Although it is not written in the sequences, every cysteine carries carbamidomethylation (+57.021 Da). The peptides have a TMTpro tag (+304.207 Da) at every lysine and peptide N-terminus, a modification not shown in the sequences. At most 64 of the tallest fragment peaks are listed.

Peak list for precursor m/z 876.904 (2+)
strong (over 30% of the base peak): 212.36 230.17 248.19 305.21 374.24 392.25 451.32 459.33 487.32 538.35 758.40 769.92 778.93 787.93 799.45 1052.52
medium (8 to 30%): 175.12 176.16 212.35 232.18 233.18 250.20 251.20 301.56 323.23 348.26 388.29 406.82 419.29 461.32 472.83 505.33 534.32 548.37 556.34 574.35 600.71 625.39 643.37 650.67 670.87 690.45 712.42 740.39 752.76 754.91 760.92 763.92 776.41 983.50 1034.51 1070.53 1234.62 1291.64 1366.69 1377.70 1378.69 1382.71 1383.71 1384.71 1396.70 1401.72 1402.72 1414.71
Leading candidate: SIS(+79.97)S(+79.97)DSSSSK, 55% or S(+79.97)ISS(+79.97)DSSSSK, 20% or SIS(+79.97)SDS(+79.97)SSSK, 15% or S(+79.97)ISSDS(+79.97)SSSK, 5%
Protein match: G protein-regulated inducer of neurite outgrowth 3 (Gprin3, Q8BWS5)
Residues: 721-730
Organism: Mus musculus
Neutral mass: 1751.793 Da
Annotation, assuming the first:
  451.32 y1
  538.35 y2
  625.39 y3
  712.42 y4
  799.45 y5
  392.25 b1
  505.33 b2
  983.50 y7-H3PO4
  487.32 b2-H2O
  574.35 b3-H3PO4
  305.21 intact tag

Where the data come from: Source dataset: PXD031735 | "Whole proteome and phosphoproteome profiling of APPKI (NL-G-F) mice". Sample from Mus musculus. Sample details: material: brain. Cleavage enzyme: trypsin. The measurements used Q Exactive HF as the mass spectrometer and HCD for fragmentation.